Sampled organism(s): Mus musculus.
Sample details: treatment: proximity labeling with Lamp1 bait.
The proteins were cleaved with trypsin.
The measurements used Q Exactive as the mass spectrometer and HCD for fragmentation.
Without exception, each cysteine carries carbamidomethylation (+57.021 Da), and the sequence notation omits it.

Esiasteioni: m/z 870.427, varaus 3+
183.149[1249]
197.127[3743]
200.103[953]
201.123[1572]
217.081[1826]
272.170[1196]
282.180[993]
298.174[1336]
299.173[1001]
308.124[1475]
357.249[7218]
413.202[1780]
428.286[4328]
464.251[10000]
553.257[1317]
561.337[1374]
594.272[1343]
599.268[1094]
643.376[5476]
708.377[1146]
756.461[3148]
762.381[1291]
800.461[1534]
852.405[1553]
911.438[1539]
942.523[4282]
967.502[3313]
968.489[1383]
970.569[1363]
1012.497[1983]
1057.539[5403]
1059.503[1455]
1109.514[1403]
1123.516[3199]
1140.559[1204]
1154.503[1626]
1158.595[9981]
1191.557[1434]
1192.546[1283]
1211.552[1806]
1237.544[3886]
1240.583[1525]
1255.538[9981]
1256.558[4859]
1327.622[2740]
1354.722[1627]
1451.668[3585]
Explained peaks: 1158.595 -> y11, 1255.538 -> b11, 357.249 -> y3, 643.376 -> y6, 1057.539 -> y10, 428.286 -> y4, 942.523 -> y9, 1237.544 -> b11-H2O, 197.127 -> internal PV, 1451.668 -> b13, 756.461 -> y7, 217.081 -> internal ES, 413.202 -> internal DTPV, 1354.722 -> y13, 1154.503 -> b10, 201.123 -> internal VT, 1191.557 -> b11-CH4SO, 561.337 -> b5, 298.174 -> internal TPV, 272.170 -> b5-H2O++, 708.377 -> b6, 599.268 -> internal PVTDAD, 282.180 -> b3-NH3, 200.103 -> internal QA
Peptide candidates:
#1 KGIYVM(+15.99)ESDDTPVTDADLSQAPIK 90%
Intensity explained: 61% | Bonds covered: 11 of 23 | Taxon: Mus musculus | Order not shown by the fragments: K1-V5, E7-D10, P12-V13, A16-D17, S19-Q20, P22-K24